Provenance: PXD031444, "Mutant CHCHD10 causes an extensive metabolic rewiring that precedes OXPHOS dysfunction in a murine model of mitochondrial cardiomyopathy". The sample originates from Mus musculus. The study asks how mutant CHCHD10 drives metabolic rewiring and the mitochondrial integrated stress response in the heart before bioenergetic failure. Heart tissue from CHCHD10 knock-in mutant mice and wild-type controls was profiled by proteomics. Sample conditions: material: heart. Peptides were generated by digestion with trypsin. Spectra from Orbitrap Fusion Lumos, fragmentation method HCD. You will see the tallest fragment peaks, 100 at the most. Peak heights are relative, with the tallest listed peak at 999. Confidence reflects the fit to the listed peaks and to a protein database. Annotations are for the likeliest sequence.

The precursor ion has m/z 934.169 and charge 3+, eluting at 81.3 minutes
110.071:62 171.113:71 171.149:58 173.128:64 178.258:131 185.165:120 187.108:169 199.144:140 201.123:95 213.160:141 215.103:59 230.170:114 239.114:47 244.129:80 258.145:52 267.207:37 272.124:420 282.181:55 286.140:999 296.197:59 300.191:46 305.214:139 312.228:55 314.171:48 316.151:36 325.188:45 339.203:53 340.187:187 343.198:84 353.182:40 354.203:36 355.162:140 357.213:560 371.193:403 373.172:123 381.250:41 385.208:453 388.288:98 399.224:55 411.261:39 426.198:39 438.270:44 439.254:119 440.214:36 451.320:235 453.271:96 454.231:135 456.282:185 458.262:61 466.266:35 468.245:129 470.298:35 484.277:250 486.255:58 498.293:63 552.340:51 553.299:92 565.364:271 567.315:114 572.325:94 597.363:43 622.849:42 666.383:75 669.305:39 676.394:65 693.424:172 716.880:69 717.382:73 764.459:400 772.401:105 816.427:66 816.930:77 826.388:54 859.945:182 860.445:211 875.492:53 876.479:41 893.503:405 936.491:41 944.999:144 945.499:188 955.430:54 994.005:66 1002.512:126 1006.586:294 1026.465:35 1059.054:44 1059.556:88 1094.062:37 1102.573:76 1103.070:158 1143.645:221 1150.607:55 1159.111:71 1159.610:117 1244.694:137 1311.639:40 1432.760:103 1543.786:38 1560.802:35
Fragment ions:
y1 451.320
y2 565.364
y3 693.424
y4 764.459
y5 893.503
y6 1006.586
y7 1143.645
y7++ 572.325
y8 1244.694
y8++ 622.849
y10 1432.760
y10++ 716.880
y11 1560.802
y12++ 816.427
y13++ 859.945
y15++ 944.999
y16++ 1002.512
y17++ 1059.054
y18++ 1102.573
y19++ 1159.111
b2 171.113
b3 286.140
b4 385.208
b5 484.277
b6 597.363
y3-NH3 676.394
y5-H2O 875.492
y5-NH3 876.479
y11-NH3 1543.786
y11-NH3++ 772.401
y15-NH3++ 936.491
y16-NH3++ 994.005
y18-NH3++ 1094.062
y19-NH3++ 1150.607
b5-H2O 466.266
b7-H2O 666.383
b19-H2O++ 945.499
a3 258.145
a4 357.213
a5 456.282
internal VV-CO 171.149
internal LS-CO 173.128
internal VL-CO 185.165
internal DV-CO 187.108
internal VV 199.144
internal LS 201.123
internal VL 213.160
internal DV 215.103
internal TH 239.114
internal GDV 272.124
internal VLS-H2O 282.181
internal VLS 300.191
internal VVL 312.228
internal DVV 314.171
internal SID 316.151
internal GDVV 371.193
internal SIDG 373.172
internal IDGI 399.224
imm(H) 110.071
cleaved tag 305.214
y10++ M+1 717.382
y12++ M+1 816.930
y13++ M+1 860.445
y17++ M+1 1059.556
y18++ M+1 1103.070
y19++ M+1 1159.610
What it could be: {"IGDVVLSIDGISAQGMTHLEAQNK[+304.2071]": 0.99}
PTMs: a TMTpro tag on K24
Chemical formula: C114[13C]7H203N31[15N]2O40S
Intensity explained: 80%
Backbone bonds with an ion: 20 of 23
From protein: PDZ and LIM domain protein 5 (Pdlim5, Q8CI51)
Measured neutral mass: 2799.485 Da
Residues whose order the peaks leave open: I1-G2, G10-I11, G15-M16